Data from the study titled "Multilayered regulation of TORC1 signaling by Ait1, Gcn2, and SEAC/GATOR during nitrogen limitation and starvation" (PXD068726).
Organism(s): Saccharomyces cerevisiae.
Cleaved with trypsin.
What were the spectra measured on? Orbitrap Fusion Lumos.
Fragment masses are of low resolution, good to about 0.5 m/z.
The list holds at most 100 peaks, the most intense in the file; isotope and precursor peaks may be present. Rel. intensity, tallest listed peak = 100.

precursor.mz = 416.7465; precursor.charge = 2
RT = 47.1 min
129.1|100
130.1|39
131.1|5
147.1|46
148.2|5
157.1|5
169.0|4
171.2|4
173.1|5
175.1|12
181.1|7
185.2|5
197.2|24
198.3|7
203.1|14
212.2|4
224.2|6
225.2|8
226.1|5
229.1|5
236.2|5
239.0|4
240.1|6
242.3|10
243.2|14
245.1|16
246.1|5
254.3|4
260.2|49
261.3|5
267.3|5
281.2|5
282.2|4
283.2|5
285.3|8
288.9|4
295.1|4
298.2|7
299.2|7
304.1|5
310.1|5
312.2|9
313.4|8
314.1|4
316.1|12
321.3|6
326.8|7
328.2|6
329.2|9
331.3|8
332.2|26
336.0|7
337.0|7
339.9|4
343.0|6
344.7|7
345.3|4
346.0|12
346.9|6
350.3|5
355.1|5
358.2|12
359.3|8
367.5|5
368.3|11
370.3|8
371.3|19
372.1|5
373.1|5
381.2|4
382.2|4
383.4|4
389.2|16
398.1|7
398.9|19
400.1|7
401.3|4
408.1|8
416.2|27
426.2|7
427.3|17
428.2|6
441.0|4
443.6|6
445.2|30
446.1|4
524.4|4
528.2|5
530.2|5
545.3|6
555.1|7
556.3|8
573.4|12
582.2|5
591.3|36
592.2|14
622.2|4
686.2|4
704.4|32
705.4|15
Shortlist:
  KLSDELK (prob. 0.99)
Modifications: none
Monoisotopic mass: 831.4702 Da
Precursor error: +9.9 ppm
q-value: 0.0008
From protein: Phospho-2-dehydro-3-deoxyheptonate aldolase, tyrosine-inhibited (ARO4, P32449)
Observed mass: 831.478 Da
Labelled peaks: 129.1 -> y1-H2O, 147.1 -> y1, 224.2 -> b2-H2O, 225.2 -> b2-NH3, 242.3 -> b2, 243.2 -> y2-NH3, 260.2 -> y2, 312.2 -> b3-NH3, 329.2 -> b3, 371.3 -> y3-H2O, 389.2 -> y3, 426.2 -> b4-H2O, 556.3 -> b5-NH3, 573.4 -> b5, 591.3 -> y5, 592.2 -> y5+i, 704.4 -> y6, 705.4 -> y6+i